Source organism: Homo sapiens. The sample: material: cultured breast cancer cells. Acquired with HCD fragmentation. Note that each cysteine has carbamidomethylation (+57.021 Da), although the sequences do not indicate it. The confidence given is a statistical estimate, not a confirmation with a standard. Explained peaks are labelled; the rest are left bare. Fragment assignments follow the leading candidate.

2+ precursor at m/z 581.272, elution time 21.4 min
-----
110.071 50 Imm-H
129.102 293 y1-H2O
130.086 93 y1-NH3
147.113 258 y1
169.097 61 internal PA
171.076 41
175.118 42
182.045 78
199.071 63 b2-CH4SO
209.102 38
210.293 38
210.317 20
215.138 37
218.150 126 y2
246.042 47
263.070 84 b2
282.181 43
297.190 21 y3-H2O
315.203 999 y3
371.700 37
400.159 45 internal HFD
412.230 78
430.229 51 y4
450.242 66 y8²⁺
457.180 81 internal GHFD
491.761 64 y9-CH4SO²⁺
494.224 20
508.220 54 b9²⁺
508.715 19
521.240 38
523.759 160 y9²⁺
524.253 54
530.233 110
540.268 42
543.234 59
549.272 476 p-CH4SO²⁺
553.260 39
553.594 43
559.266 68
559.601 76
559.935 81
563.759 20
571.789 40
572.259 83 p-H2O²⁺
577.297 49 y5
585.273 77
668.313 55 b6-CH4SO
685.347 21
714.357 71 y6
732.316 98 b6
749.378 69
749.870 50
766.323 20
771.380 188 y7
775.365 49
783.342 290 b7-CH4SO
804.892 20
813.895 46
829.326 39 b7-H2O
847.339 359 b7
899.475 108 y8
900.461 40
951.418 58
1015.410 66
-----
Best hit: DM[Oxidation]KGHFDPAK
Confidence in the match: 99%
Cleavages seen: 9 of 9 | From protein: Epithelial discoidin domain-containing receptor 1 (DDR1, Q08345) | Position in protein: 21-30 | Species: Homo sapiens | Neutral mass: 1160.529 Da